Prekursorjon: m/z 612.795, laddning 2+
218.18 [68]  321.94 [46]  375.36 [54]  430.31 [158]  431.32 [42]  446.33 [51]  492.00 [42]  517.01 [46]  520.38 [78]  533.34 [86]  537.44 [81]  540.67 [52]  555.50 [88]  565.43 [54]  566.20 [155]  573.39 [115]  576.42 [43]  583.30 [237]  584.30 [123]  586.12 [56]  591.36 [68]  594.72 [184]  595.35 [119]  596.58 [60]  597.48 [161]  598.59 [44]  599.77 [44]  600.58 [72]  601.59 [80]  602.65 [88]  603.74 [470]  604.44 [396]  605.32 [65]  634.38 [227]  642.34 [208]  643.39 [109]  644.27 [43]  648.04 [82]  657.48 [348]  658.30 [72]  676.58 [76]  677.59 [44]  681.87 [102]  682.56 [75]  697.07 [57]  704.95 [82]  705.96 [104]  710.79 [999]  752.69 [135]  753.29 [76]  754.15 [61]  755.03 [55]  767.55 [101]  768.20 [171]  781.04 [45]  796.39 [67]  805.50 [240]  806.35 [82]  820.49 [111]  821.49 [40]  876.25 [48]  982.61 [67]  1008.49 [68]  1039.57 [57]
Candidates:
1. TDSTWTSASLR (confidence 0.99)
Mods: none
Formula: C51H81N15O20
Backbone bonds with an ion: 6 of 10
Precursor neutral mass: 1223.575 Da
Explained peaks: 375.36: y3, 446.33: y4, 533.34: y5, 573.39: b5-H2O, 591.36: b5, 603.74: parent-H2O²⁺, 634.38: y6, 820.49: y7, 821.49: y7 13C, 1008.49: y9

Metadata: The sample under study is from Magallana gigas. Sample details: material: gill mitochondria; extract: phosphoprotein-enriched mitochondrial proteins. Proteins were cut into peptides with trypsin. Ions fragmented via CID. Fragment tolerance: 0.5 m/z.